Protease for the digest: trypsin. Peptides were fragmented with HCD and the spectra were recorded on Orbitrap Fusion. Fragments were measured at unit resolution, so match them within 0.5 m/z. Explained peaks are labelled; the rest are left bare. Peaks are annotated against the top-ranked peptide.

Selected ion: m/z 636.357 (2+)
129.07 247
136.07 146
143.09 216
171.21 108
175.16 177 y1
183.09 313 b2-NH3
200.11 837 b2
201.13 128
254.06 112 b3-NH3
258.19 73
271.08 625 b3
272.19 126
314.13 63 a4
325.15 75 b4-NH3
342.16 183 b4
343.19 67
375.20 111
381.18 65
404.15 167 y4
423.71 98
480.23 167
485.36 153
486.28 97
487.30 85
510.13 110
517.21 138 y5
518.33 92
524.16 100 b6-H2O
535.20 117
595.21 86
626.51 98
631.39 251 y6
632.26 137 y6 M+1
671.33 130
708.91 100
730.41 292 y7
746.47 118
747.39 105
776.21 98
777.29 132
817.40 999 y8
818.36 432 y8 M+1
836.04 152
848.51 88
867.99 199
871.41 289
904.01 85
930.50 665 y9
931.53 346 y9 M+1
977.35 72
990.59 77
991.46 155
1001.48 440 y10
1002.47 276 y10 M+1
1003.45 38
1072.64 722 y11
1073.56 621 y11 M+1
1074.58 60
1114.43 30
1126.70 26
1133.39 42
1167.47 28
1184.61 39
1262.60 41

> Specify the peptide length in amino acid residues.
13 residues in total.

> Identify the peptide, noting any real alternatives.
AQAALSVNISAAR
Confidence: confident, 99%
Other contenders: none

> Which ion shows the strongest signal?
m/z 817.40 is due to y8, that is, the last 8 residues (SVNISAAR), charge 1+.